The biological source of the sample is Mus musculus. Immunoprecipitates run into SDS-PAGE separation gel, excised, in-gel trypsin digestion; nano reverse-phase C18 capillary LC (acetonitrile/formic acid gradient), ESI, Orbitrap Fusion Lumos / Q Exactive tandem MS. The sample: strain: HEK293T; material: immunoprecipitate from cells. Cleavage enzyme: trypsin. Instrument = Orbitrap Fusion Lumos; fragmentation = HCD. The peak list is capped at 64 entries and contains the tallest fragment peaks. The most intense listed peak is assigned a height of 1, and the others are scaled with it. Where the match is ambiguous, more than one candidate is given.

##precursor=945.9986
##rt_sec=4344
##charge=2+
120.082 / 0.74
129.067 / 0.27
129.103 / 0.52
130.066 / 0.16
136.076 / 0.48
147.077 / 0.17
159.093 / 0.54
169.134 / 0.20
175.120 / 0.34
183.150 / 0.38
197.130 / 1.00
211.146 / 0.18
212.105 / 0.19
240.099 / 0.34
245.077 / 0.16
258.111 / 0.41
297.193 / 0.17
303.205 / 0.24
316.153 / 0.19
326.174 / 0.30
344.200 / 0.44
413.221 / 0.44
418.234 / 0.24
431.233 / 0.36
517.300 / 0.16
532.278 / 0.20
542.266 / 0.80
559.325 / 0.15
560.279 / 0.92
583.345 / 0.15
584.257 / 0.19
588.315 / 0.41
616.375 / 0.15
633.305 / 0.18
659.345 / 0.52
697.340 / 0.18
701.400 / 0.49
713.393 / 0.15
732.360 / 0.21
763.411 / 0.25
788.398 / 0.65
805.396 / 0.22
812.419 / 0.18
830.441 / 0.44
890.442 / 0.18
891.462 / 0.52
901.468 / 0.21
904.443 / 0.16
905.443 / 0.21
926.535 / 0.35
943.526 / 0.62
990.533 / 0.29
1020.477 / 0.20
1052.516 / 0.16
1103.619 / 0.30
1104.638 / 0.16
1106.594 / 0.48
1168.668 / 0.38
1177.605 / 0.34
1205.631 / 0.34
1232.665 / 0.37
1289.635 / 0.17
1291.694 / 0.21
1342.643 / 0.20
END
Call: [Delta:H(2)C(2)]-LGFSEVELVQM[Oxidation]VVDGVK - 0.90
PTMs: an acetaldehyde adduct on the N-terminus and oxidation on M11
Calculated mass: 1889.9809 Da
Error: +0.9 ppm
Matched intensity: 50%
Backbone bonds with an ion: 13 of 16
Taxon: Mus musculus
Observed mass: 1889.983 Da
Order taken from the database: L1-G2, G15-K17
Fragment annotation:
m/z 303.205: y3 +GVK
m/z 418.234: y4 +D
m/z 517.300: y5 +V
m/z 616.375: y6 +V
m/z 763.411: y7 +M[Oxidation]
m/z 891.462: y8 +Q
m/z 990.533: y9 +V
m/z 1103.619: y10 +L
m/z 1232.665: y11 +E
m/z 197.130: b2 +[Delta:H(2)C(2)]-LG
m/z 344.200: b3 +F
m/z 431.233: b4 +S
m/z 560.279: b5 +E
m/z 659.345: b6 +V
m/z 788.398: b7 +E
m/z 901.468: b8 +L
m/z 129.103: y1-H2O
m/z 926.535: y9-CH4SO
m/z 1168.668: y11-CH4SO
m/z 413.221: b4-H2O
m/z 542.266: b5-H2O
m/z 169.134: a2
m/z 532.278: a5
m/z 316.153: internal SEV
m/z 120.082: imm F